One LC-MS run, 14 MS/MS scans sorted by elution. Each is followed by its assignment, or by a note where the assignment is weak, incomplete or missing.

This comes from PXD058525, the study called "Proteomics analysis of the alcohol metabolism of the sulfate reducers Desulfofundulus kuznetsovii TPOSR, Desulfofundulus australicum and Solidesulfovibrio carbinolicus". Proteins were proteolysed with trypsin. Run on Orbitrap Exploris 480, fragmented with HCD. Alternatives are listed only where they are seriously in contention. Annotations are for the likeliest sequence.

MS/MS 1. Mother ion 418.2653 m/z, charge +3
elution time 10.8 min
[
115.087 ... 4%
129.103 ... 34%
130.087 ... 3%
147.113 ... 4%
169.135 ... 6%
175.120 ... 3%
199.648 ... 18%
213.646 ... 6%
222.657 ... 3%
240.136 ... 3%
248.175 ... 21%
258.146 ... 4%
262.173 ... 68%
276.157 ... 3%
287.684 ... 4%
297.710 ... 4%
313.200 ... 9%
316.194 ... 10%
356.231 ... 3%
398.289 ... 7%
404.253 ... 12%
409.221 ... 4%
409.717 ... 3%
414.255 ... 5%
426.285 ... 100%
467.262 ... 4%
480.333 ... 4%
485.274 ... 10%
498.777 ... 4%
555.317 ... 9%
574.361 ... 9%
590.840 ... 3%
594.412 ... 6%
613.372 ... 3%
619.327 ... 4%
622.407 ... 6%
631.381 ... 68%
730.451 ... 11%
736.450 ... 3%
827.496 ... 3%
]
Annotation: y1 +K 147.113; y2 +E 276.157; y3 +K 404.253; y5 +GI 574.361; y5^2+ 287.684; y6 +G 631.381; y6^2+ 316.194; y7 +V 730.451; y8 +P 827.496; y8^2+ 414.255; b3 +GRV 313.200; b4 +L 426.285; b4^2+ 213.646; b5^2+ +P 262.173; b6 +V 622.407; b8 +GG 736.450; y1-18 129.103; y1-17 130.087; y2-18 258.146; y6-18 613.372; a4 398.289; a6 594.412; int. GGIK 356.231
Putative peptide: GRVLPVGGIKEK, 0.99
PTMs: none | Monoisotopic mass: 1251.7663 Da | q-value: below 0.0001 | Neutral mass: 1251.774 Da

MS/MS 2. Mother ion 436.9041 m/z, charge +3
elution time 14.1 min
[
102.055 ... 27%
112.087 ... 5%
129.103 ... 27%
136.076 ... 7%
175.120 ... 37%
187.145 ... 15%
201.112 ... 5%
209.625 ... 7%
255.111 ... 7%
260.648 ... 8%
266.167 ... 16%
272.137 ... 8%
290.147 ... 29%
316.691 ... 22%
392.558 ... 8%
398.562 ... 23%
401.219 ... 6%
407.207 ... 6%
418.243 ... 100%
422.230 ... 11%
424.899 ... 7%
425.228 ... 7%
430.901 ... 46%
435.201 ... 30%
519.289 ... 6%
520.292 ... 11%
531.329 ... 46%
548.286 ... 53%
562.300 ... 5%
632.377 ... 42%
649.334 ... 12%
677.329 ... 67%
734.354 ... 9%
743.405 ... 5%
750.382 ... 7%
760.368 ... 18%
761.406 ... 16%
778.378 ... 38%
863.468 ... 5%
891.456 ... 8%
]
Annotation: y1 +R 175.120; y2 +D 290.147; y3 +K 418.243; y3^2+ 209.625; y4 +L 531.329; y4^2+ 266.167; y5 +T 632.377; y5^2+ 316.691; y8^2+ +YLE 519.289; y9^3+ +R 398.562; b2 +DR 272.137; b3 +Y 435.201; b4 +L 548.286; b5 +E 677.329; b6 +T 778.378; b7 +L 891.456; y3-17 401.219; y3-17^2+ 201.112; y6-18 743.405; b2-17 255.111; b6-18 760.368; a3 407.207; a4 520.292; a5 649.334; a6 750.382; a7 863.468; parent-18^3+ 430.901; int. RYLE 562.300; Imm-E 102.055; Imm-R-17 112.087; Imm-Y 136.076
Putative peptide: DRYLETLKDR, 0.99
PTMs: none | Monoisotopic mass: 1307.6834 Da | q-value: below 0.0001 | From protein: phosphoenolpyruvate carboxykinase (ATP) (C3Y92_12355, A0A4P6HLF3) | Protein positions: 537-546 | Neutral mass: 1307.690 Da

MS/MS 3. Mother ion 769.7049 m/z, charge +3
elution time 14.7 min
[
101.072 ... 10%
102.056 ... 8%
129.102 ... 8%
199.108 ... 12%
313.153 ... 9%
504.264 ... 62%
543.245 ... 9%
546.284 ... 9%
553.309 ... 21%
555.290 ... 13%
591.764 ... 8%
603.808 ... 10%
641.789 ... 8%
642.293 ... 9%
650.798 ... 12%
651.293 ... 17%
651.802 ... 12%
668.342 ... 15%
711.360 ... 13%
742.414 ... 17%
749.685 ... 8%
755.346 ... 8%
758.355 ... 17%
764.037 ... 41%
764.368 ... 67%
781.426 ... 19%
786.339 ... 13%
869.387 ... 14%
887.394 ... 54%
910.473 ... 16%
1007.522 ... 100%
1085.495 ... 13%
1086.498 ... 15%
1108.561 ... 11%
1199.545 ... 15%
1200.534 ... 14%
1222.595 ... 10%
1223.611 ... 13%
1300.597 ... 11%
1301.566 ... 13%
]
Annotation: y4 553.309; y5 +D 668.342; y6 +L 781.426; y7 +E 910.473; y8 +P 1007.522; y8^2+ 504.264; y9 +T 1108.561; y10 +N 1222.595; b8 786.339; b9 +T 887.394; b11 +PT 1085.495; b11^2+ 543.245; b12 +N 1199.545; b13 +T 1300.597; b13^2+ 650.798; y9-17^2+ 546.284; b9-18 869.387; b12-17^2+ 591.764; b13-18^2+ 641.789; b13-17^2+ 642.293; b15-17^2+ 755.346; a2 101.072; parent-17^3+ 764.037; int. TP 199.108; int. PTN 313.153; Imm-E 102.056; parent-17^3+ isotope 764.368; b11 isotope 1086.498
Putative peptide: GAEDGRAETPTNTPELDKYSR, 0.90
PTMs: none | Monoisotopic mass: 2306.0775 Da | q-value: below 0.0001 | From protein: Clp protease ClpC (C3Y92_06035, A0A4P6HI48) | Protein positions: 250-270 | Neutral mass: 2306.093 Da

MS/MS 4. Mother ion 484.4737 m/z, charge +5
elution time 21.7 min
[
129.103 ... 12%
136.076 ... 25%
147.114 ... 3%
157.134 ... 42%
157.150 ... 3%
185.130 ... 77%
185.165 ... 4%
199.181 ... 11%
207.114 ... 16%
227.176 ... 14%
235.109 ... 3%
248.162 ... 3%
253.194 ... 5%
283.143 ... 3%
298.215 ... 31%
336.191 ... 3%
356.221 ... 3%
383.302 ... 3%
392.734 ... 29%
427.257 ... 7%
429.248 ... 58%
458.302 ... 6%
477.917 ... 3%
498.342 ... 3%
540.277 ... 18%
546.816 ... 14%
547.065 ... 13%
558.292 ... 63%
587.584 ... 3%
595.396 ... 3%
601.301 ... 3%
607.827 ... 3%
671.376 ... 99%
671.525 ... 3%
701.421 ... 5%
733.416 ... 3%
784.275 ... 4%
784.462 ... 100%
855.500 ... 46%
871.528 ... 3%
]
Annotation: y1 +K 147.114; y2 +T 248.162; y4 +PI 458.302; y6 +DK 701.421; y8 +AV 871.528; b2 +AY 235.109; y1-18 129.103; y8-18^2+ 427.257; a2 207.114; Imm-Y 136.076
Putative peptide: AYSEIRDSEGKVIVAVDKPITK, 0.90
PTMs: none | Monoisotopic mass: 2417.3166 Da | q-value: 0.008 | From protein: DNA-directed RNA polymerase subunit beta (rpoB, A0A4P6HLU9) | Protein positions: 250-271 | Neutral mass: 2417.332 Da
Probable co-eluting peptide: LALLEPNAK, 2+, precursor 484.80. Ions: b2 185.130; b3 298.215; y4 429.248; y5 558.292; y6 671.376; y7 784.462; y8 855.500

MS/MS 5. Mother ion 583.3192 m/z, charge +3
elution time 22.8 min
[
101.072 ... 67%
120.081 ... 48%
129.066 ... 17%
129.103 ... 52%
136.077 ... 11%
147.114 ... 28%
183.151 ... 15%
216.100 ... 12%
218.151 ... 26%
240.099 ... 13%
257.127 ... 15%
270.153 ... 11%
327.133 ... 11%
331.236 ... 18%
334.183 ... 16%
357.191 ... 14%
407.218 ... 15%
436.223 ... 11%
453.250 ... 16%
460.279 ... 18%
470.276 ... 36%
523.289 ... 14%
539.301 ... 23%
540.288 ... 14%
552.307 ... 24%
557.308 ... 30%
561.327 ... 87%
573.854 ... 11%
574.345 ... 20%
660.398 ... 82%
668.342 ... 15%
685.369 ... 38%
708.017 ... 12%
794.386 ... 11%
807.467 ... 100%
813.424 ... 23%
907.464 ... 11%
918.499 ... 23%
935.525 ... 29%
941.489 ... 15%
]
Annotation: y1 +K 147.114; y2 +A 218.151; y3 +L 331.236; y4 +E 460.279; y5 +T 561.327; y6 +V 660.398; y7 +F 807.467; y8 +Q 935.525; b3 +KNN 357.191; b4 +L 470.276; b5 +S 557.308; b6 +Q 685.369; b7 +Q 813.424; b7^2+ 407.218; b8 +Q 941.489; y1-18 129.103; y8-17 918.499; y9-18^2+ 523.289; b4-17 453.250; b5-18 539.301; b5-18^2+ 270.153; b6-17 668.342; b6-18^2+ 334.183; int. SQ 216.100; int. QQ 257.127; Imm-Q 101.072; Imm-F 120.081
Putative peptide: KNNLSQQQFVTELAK, 0.99
PTMs: none | Monoisotopic mass: 1746.9264 Da | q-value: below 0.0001 | From protein: Peptidylprolyl isomerase (C3Y92_09950, A0A4P6I182) | Protein positions: 110-124 | Neutral mass: 1746.936 Da

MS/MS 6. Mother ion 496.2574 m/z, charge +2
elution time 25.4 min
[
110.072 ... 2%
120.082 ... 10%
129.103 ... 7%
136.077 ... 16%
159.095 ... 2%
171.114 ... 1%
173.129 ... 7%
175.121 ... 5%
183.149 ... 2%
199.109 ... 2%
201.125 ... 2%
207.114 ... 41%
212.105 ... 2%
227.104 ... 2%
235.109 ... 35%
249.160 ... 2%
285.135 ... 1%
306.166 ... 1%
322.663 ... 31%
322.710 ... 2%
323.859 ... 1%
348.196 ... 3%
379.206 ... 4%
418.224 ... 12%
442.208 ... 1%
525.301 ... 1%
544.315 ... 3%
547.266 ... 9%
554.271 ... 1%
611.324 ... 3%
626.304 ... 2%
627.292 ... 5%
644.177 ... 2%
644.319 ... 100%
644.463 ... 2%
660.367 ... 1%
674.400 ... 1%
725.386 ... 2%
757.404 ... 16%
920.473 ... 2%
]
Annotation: y1 +R 175.121; y3 +GW 418.224; y4 +E 547.266; y5 +P 644.319; y5^2+ 322.663; y6 +L 757.404; y6^2+ 379.206; y7 +Y 920.473; b2 +AY 235.109; b3 +L 348.196; y5-18 626.304; y5-17 627.292; a2 207.114; int. PE-28 199.109; int. PE 227.104; Imm-Y 136.077; Imm-W 159.095
Putative peptide: AYLPEGWR, 0.99
PTMs: none | Monoisotopic mass: 990.4923 Da | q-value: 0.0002 | From protein: Glycerol-3-phosphate dehydrogenase (C3Y92_12695, A0A4P6HLH1) | Protein positions: 413-420 | Neutral mass: 990.500 Da

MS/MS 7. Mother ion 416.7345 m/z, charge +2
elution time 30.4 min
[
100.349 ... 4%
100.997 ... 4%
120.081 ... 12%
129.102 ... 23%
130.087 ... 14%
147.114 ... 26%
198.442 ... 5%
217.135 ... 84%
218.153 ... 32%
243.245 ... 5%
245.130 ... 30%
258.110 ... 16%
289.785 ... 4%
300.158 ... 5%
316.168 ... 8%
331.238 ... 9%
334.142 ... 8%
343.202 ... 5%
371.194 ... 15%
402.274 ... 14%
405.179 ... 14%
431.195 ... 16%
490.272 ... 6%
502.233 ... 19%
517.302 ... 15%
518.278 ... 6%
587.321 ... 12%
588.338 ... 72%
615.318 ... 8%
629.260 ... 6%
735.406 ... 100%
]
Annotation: y1 +K 147.114; y2 +A 218.153; y3 +I 331.238; y4 +A 402.274; y5 +D 517.302; b3 +AML 316.168; b4 +D 431.195; b5 +A 502.233; b6 +I 615.318; y1-18 129.102; y1-17 130.087; int. LDA 300.158; int. DAIA 371.194
Putative peptide: AMLDAIAK, 0.98
PTMs: none | Monoisotopic mass: 831.4524 Da | Neutral mass: 831.454 Da

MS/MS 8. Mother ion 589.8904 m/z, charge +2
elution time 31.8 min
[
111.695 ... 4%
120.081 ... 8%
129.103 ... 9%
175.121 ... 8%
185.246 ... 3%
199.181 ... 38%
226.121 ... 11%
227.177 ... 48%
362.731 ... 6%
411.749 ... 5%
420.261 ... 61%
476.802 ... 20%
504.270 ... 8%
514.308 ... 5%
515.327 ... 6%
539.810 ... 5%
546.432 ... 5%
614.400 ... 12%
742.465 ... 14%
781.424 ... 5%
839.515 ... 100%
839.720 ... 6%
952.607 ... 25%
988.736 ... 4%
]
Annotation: y1 +R 175.121; y4 +QVL 515.327; y5 +V 614.400; y6 +Q 742.465; y7 +P 839.515; y7^2+ 420.261; y8 +L 952.607; y8^2+ 476.802; b2 +LI 227.177; y7-17^2+ 411.749; a2 199.181; int. PQ 226.121
Putative peptide: LILPQVQVLR, 0.99
PTMs: none | Monoisotopic mass: 1177.7547 Da | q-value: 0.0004 | From protein: [FeFe] hydrogenase H-cluster maturation GTPase HydF (hydF, A0A4P6HGB8) | Protein positions: 210-219 | Neutral mass: 1177.766 Da

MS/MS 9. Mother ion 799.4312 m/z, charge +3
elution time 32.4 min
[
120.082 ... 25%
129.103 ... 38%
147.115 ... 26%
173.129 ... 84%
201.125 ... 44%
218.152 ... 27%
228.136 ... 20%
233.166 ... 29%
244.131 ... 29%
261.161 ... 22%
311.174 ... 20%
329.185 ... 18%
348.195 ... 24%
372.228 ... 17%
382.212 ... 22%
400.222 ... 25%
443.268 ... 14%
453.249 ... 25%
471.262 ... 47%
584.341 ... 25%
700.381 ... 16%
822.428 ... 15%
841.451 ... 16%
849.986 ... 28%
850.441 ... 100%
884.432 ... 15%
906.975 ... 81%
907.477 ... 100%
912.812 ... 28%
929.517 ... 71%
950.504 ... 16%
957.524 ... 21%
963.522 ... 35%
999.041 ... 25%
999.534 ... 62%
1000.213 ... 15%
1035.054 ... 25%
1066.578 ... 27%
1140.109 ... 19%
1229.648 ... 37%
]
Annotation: y1 +K 147.115; y2 +A 218.152; y8 929.517; y9 +H 1066.578; y10 +Y 1229.648; y12^2+ +AV 700.381; y15^2+ +GQD 850.441; y16^2+ +I 906.975; y17^2+ +I 963.522; y18^2+ +A 999.041; b3 +AGV 228.136; b4 +T 329.185; b5 +A 400.222; b6 +A 471.262; b7 +I 584.341; y1-18 129.103; y2-17 201.125; b4-18 311.174; b5-18 382.212; b6-18 453.249; a5 372.228; a6 443.268; int. TAA 244.131; y16^2+ isotope 907.477
Putative peptide: AGVTAAIIGQDAVYHPQLMEIAK, 0.99
PTMs: none | Monoisotopic mass: 2395.2570 Da | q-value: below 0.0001 | From protein: Branched-chain amino acid ABC transporter substrate-binding protein (C3Y92_19645, A0A4P6HPU2) | Protein positions: 240-262 | Neutral mass: 2395.272 Da

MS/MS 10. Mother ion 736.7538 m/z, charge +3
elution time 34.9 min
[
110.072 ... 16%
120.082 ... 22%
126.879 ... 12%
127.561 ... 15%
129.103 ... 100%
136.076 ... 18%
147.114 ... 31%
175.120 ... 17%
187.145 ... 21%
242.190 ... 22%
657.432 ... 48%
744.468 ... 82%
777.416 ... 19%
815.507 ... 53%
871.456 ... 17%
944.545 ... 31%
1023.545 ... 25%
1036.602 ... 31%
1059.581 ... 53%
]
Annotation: y1 +K 147.114; y3^2+ +LI 187.145; y6 +GNL 657.432; y7 +S 744.468; y8 +A 815.507; y9 +E 944.545; y10 +D 1059.581; b2 +KL 242.190; b10 1036.602; y1-18 129.103
Putative peptide: KLPPGEISLTLDEASGNLLIK, 0.90
PTMs: none | Monoisotopic mass: 2207.2413 Da | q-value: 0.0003 | From protein: Beta sliding clamp (C3Y92_00010, A0A4P6HEX7) | Protein positions: 80-100 | Neutral mass: 2207.240 Da

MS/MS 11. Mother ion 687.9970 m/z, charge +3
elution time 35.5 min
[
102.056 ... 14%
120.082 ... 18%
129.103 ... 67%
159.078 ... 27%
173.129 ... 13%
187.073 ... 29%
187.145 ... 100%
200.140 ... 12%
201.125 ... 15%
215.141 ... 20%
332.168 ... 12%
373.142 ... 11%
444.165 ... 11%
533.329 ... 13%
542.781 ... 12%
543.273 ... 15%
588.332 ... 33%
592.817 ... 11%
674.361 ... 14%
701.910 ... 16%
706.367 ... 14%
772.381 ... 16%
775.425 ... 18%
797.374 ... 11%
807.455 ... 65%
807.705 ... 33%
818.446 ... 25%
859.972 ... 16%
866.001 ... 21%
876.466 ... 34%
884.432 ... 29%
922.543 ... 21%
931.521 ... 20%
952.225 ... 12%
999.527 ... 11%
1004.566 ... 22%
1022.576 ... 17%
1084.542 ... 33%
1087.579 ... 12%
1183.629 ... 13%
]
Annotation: y8 884.432; y10 +SL 1084.542; y10^2+ 542.781; y11 +V 1183.629; y13^2+ +DL 706.367; b2 +DA 187.073; b4 +EG 373.142; a2 159.078; Imm-E 102.056; Imm-F 120.082
Putative peptide: DAEGFMDLVSLSGHETTPR, 0.90
PTMs: none | Monoisotopic mass: 2060.9473 Da | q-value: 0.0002 | From protein: Glycosyltransferase family 9 protein (C3Y92_11815, A0A4P6I226) | Protein positions: 371-389 | Neutral mass: 2060.969 Da

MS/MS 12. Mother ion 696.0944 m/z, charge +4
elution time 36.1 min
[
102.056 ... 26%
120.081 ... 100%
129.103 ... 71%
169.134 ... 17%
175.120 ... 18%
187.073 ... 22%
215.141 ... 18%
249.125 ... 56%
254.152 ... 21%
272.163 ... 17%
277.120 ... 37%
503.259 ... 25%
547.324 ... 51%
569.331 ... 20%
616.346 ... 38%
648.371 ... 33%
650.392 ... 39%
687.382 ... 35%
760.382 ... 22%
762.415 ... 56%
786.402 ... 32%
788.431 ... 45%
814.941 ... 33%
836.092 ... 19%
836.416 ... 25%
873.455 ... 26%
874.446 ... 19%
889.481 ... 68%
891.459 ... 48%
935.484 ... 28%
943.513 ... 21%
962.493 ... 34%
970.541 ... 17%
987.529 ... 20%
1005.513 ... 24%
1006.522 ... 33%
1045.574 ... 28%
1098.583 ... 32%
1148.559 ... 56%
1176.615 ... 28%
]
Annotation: y6 760.382; y7 +L 873.455; b2 +FE 277.120; y1-18 129.103; a2 249.125; Imm-E 102.056; Imm-F 120.081
Putative peptide: FEEGLQEYFHNAKSDILNEIQEK, 0.60
Neutral mass: 2780.348 Da
Probable co-eluting peptide: TKGEAAVEIAAGVTTALEQAR, 3+, precursor 696.05. Ions: y1 175.120; y4 503.259; y6 687.382; b8 786.402; y7 788.431; b12 1098.583

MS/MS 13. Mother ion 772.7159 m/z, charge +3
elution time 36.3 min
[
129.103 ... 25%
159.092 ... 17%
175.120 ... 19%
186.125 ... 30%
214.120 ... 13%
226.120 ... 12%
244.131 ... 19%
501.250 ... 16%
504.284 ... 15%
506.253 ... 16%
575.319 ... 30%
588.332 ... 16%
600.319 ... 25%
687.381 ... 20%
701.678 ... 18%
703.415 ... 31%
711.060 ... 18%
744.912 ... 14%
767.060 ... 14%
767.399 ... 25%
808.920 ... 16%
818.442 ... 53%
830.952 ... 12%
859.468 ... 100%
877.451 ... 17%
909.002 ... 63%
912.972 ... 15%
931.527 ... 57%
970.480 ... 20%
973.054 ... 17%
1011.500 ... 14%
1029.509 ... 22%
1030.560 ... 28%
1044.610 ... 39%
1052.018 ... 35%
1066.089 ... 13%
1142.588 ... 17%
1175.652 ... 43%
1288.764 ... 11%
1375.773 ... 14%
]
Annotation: y1 +R 175.120; y13^2+ 808.920; y14^2+ +H 877.451; y15^2+ +A 912.972; y16^2+ +D 970.480; y17^2+ +Y 1052.018; y17^3+ 701.678; b2 +NV 214.120; a2 186.125; Imm-W 159.092
Putative peptide: NVYDAHQALWELFADRPDR, 0.90
PTMs: none | Monoisotopic mass: 2315.1083 Da | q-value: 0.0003 | From protein: Type I-E CRISPR-associated protein Cas6/Cse3/CasE (cas6e, A0A4P6HZG2) | Protein positions: 17-35 | Neutral mass: 2315.126 Da
Probable co-eluting peptide: WADKVGGDISIMLLDKASLER, 3+, precursor 773.08. Ions: b4 501.250; y4 504.284; y5 575.319; b5 600.319; y6 703.415; y7 818.442; y8 931.527; b10 1029.509; y9 1044.610; b11 1142.588; y10 1175.652; y12 1375.773

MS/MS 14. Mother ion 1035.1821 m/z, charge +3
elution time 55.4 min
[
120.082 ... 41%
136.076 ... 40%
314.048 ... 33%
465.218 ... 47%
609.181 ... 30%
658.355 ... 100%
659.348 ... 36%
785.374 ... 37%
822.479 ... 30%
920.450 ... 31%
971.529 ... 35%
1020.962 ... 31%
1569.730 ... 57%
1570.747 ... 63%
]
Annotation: y6 658.355; y8 +FD 920.450; y13 1569.730; y13^2+ 785.374; b9 971.529; b8-18 822.479; int. PGFY 465.218; Imm-F 120.082; Imm-Y 136.076; y13 isotope 1570.747
Putative peptide: QLLETLAAMPGFYVPEFFEFDPETGVR, 0.60
Neutral mass: 3102.524 Da